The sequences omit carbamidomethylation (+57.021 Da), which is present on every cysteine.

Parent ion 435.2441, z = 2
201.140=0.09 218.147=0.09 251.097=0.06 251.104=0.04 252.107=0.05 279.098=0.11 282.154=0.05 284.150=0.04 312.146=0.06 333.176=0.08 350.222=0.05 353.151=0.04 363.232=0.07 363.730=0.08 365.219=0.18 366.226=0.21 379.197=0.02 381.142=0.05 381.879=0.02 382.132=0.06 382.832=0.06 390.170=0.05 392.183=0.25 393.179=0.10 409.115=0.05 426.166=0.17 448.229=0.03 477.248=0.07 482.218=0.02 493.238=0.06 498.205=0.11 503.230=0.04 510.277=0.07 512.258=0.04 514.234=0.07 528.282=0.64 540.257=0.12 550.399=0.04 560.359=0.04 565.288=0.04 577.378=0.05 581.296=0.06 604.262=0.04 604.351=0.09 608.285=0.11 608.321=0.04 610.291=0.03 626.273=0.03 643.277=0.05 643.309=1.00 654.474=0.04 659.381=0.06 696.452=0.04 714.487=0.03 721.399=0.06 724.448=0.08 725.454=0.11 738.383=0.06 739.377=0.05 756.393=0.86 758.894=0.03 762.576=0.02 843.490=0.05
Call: LLDYFAK
Reliability: 0.99
Modified residues: none
Calculated mass: 868.4695 Da
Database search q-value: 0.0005
From protein: DUF945 domain-containing protein (BruAb1_0769, Q57DZ7)
Location: 307-313
Taxon: Brucella abortus
Neutral mass: 868.474 Da
Order not fixed by the main ion series: A6-K7
Ion assignments:
- y5+, 643.31
- y6+, 756.39
- y4+, 528.28
- int. LDY, 392.18
- y3+, 365.22
- int. DYF, 426.17
- int. DY, 279.10
- y2+, 218.15
- y6-H2O+, 738.38
- int. DY-CO, 251.10

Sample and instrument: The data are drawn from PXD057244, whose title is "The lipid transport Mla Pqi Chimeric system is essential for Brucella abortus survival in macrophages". The sample was prepared from Brucella abortus. Sample details: material: cell lysate; extract: Strep-tag affinity pull-down of MpcA (MagStrep XT beads). Protease: trypsin. The instrument in this experiment was timsTOF Pro.